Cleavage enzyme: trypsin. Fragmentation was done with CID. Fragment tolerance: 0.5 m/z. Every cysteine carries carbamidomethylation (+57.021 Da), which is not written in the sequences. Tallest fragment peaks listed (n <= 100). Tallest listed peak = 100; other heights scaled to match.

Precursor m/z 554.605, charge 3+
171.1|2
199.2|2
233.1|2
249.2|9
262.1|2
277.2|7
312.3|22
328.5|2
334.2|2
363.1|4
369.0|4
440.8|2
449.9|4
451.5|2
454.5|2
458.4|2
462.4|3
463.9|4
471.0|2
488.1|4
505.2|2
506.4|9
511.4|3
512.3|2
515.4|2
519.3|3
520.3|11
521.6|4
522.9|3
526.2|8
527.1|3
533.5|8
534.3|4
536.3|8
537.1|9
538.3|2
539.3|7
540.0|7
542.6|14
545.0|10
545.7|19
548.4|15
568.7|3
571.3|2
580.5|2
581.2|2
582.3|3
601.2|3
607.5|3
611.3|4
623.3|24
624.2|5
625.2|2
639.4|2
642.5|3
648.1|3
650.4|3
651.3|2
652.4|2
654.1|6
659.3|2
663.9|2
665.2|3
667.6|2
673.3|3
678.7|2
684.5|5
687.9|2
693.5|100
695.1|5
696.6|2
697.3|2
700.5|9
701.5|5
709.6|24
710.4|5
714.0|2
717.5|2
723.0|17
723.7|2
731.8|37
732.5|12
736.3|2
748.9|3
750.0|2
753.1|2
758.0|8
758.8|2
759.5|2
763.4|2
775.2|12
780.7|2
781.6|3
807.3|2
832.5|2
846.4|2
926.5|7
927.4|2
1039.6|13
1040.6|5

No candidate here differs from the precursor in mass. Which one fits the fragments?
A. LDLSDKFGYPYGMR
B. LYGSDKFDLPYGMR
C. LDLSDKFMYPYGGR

LYGSDKFDLPYGMR (B). Counting the matched b and y ions gives 11 for A, 20 for B and 2 for C.

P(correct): 0.99
Labelled peaks:
ion	m/z
y3	363.1
y4	526.2
y5	623.3
y5^2+	312.3
y12^2+	693.5
y13^2+	775.2
b2	277.2
b5	536.3
b8	926.5
b8^2+	463.9
b9	1039.6
b9^2+	520.3
b11^2+	650.4
a2	249.2
y4 isotope	527.1
y5 isotope	624.2
b8 isotope	927.4
b9 isotope	1040.6